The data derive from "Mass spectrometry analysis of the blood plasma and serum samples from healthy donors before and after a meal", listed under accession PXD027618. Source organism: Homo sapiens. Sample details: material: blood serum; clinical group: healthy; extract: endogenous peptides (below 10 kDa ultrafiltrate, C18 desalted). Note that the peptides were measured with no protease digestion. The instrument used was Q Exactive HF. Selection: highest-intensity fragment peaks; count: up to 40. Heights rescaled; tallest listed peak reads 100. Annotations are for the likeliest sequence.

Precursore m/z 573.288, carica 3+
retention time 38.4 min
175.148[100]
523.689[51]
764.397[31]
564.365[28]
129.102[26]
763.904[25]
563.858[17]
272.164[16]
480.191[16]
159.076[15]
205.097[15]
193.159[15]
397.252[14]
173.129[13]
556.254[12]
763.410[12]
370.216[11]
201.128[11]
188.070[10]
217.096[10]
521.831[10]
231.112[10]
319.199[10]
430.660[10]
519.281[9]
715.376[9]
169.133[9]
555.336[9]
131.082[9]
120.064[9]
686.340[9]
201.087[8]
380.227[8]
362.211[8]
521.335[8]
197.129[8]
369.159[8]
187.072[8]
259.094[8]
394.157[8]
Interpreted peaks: {"120.064": "y1", "319.199": "y3", "519.281": "y5", "159.076": "b2", "272.164": "b3", "686.340": "b7", "764.397": "b15^2", "131.082": "a2"}
Shortlist: {"SALVEGEIAEEAAEKAT": "90%"}
PTMs: none
Share of listed intensity explained: 17%
Bond coverage: 7 of 16
Protein: Caveolae-associated protein 2 (CAVIN2, O95810)
Location: 344-360
Taxon: Homo sapiens